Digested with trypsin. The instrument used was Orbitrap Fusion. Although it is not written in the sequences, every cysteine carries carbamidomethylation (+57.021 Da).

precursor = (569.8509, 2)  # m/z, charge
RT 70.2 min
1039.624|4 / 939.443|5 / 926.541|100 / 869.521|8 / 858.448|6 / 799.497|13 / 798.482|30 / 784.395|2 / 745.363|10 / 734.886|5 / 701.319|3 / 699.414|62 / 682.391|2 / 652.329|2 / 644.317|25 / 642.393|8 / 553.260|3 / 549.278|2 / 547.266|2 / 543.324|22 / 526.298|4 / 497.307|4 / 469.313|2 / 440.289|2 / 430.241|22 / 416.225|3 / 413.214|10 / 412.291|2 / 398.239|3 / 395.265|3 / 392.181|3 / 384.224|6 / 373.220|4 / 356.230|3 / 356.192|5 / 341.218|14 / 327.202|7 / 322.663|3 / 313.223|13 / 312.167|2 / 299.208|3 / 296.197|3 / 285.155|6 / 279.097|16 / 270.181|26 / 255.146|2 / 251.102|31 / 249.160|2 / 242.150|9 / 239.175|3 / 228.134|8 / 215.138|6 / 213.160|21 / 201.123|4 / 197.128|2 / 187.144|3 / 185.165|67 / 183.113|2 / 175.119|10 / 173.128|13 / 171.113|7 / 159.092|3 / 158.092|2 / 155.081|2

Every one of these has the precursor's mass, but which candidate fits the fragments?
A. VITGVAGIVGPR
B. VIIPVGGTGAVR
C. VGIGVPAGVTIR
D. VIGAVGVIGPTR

It is D, VIGAVGVIGPTR. Matching b and y ions: 4 for A, 4 for B, 5 for C and 15 for D.

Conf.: firm, 99%
Marked peaks: 926.54 = y10, 185.17 = a2, 699.41 = y7, 798.48 = y8, 270.18 = b3, 543.32 = y5, 430.24 = y4, 213.16 = b2, 341.22 = b4, 313.22 = a4, 413.21 = y4-NH3, 175.12 = y1, 242.15 = int IGA, 228.13 = int GAV, 642.39 = y6, 869.52 = y9, 327.20 = int AVGV, 171.11 = int IG, 285.16 = int GAVG, 356.19 = y3-NH3, 1039.62 = y11, 526.30 = y5-NH3, 373.22 = y3, 497.31 = b6, 682.39 = y7-NH3, 412.29 = a5, 155.08 = int GP, 158.09 = y1-NH3, 469.31 = a6, 440.29 = b5
Probably mixed in: DYLTPMSGPR (2+), giving 279.10 = b2, 392.18 = b3, 416.23 = y4, 547.27 = y5, 644.32 = y6, 745.36 = y7, 858.45 = y8